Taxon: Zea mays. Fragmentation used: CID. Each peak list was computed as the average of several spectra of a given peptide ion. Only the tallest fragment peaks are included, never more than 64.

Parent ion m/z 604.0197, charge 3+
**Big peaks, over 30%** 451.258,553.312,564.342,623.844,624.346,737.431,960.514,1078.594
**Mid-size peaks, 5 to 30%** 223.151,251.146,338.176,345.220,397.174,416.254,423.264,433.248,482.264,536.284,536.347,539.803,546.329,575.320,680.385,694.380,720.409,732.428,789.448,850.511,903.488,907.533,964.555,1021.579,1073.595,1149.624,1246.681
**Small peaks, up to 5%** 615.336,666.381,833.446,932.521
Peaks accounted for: a2+ 223.151, b2+ 251.146, b3+ 338.176, y3+ 345.220, PAGGGG internal 397.174, y4+ 416.254, a4+ 423.264, b4-H2O+ 433.248, b4+ 451.258, y5-NH3+ 536.284, a5+ 536.347, y12++ 539.803, b5-H2O+ 546.329, y5+ 553.312, b5+ 564.342, y13++ 575.320, y14-NH3++ 615.336, y14++ 623.844, y6+ 624.346, y15++ 680.385, y7-NH3+ 720.409, b7+ 732.428, y7+ 737.431, b8+ 789.448, y8+ 850.511, b10+ 903.488, y9+ 907.533, a11+ 932.521, b11+ 960.514, y10+ 964.555, y11+ 1021.579, b12+ 1073.595, y12+ 1078.594, y13+ 1149.624, y14+ 1246.681
Top candidate: HLSLLPAGGGGILAHAVAR, probability 0.99
Modifications: none
Formula: C81H136N26O21
Bonds covered: 15 of 18
Stretches of unproven order: H1-L2, V17-R19